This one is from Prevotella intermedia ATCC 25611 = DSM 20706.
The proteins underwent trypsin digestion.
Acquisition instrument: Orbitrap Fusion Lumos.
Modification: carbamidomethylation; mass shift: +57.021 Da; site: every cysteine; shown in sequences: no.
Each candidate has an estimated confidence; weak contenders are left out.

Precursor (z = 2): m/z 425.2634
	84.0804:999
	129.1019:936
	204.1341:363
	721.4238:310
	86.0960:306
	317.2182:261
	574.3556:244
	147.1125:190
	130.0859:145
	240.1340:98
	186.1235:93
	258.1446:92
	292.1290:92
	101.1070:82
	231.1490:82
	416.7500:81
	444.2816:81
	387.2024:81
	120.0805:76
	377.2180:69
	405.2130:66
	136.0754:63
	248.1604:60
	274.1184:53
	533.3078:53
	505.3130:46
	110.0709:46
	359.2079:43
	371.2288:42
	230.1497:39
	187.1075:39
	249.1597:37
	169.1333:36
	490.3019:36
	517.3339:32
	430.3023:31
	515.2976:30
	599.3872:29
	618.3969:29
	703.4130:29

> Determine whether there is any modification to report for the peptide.
No, none to report.

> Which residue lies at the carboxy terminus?
Lysine, K.

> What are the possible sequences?
1. KFGSILGK | confident

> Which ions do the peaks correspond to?
y1 = 147.1125; y2 = 204.1341; y3 = 317.2182; y4 = 430.3023; y5 = 517.3339; y6 = 574.3556; y7 = 721.4238; b5 = 533.3078; b7 = 703.4130; y1-18 = 129.1019; y1-17 = 130.0859; y2-18 = 186.1235; y2-17 = 187.1075; b5-18 = 515.2976; a1 = 101.1070; a5 = 505.3130; prec-17^2 = 416.7500; int. GSI-18 = 240.1340; int. GSI = 258.1446; int. FGS-18 = 274.1184; int. FGS = 292.1290; int. GSIL = 371.2288; int. FGSI = 405.2130; immonium K-17 = 84.0804; immonium L/I = 86.0960; immonium F = 120.0805

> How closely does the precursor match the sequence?
Referenced to the computed m/z of 425.2633, the error is +0.3 ppm.

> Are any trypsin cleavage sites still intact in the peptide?
1 missed: after K1.